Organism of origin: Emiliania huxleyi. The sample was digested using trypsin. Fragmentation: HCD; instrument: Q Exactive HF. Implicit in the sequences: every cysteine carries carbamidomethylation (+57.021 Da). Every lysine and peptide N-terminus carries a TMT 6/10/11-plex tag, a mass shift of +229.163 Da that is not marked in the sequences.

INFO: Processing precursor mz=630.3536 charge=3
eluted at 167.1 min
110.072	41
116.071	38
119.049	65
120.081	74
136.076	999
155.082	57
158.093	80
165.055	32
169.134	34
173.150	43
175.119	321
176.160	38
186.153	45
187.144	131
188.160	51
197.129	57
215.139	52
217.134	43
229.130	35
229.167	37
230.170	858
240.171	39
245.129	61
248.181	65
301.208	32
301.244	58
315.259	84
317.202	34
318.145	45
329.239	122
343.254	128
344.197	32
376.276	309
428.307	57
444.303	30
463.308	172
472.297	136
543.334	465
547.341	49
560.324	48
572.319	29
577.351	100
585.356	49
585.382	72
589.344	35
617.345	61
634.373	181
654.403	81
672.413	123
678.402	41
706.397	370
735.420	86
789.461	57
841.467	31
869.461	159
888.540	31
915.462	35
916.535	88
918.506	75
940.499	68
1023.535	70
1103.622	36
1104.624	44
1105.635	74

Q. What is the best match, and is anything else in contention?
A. VVDYYATLTGNSK, probability 99%

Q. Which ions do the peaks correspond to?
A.
mz,ion
376.276,y1
463.308,y2
577.351,y3
634.373,y4
735.420,y5
329.239,b1
428.307,b2
543.334,b3
706.397,b4
869.461,b5
940.499,b6
560.324,y3-17
617.345,y4-17
1023.535,b7-18
301.244,a1
678.402,a4
841.467,a5
187.144,internal TL-28
197.129,internal TL-18
215.139,internal TL
136.076,immonium Y
230.170,tag ion

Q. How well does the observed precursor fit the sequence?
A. Calc. m/z 630.3522, error +2.2 ppm.

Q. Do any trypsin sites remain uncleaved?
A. Count: 0.

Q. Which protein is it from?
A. ATP-dependent Clp protease proteolytic subunit (EMIHUDRAFT_356424, R1DLC8), residues 162 to 174.